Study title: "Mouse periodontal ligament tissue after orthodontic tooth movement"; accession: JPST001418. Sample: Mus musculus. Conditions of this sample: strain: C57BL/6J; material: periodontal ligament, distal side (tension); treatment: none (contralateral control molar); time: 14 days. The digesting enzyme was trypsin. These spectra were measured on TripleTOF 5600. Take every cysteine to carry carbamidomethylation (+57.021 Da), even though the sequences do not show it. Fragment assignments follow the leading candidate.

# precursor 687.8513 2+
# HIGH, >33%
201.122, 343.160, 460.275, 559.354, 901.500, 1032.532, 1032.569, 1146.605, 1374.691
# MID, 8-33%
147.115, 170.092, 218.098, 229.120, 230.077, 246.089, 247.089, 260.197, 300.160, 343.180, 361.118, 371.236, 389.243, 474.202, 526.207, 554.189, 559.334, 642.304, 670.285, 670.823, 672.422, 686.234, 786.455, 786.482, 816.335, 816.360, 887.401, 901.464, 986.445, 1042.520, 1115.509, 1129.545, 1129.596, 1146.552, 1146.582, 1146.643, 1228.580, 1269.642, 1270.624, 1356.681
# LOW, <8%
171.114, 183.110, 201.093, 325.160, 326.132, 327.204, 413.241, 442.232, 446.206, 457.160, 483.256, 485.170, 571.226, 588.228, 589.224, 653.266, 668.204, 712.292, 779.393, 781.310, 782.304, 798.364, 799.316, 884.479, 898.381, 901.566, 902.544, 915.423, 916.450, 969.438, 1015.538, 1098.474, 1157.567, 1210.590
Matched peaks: 147.115: y1, 260.197: y2, 389.243: y3, 559.354: y5, 901.500: y8, 1015.538: y9, 1146.582: y10, 229.120: b2, 474.202: b4, 816.360: b7, 986.445: b9, 1115.509: b10, 1228.580: b11, 371.236: y3-H2O, 884.479: y8-NH3, 1129.545: y10-NH3, 799.316: b7-NH3, 969.438: b9-NH3, 1098.474: b10-NH3, 1210.590: b11-H2O, 201.122: a2, 446.206: a4, 1374.691: precursor, 327.204: int. NVL, 343.160: int. ENV, 413.241: int. LGEL
Possible identities:
1) VEMNENVLGELK (confident, 99%)
Mods: none; Elemental formula: C58H99N15O21S; Theoretical neutral mass: 1373.6861 Da; Error: +1.4 ppm; Backbone bonds with an ion: 7 of 11; Source protein: Ectopic P granules protein 5 homolog (Epg5, Q80TA9); Location: 349-360; Taxon: Mus musculus; Stretches of unproven order: V1-E2, E5-V7, L8-G9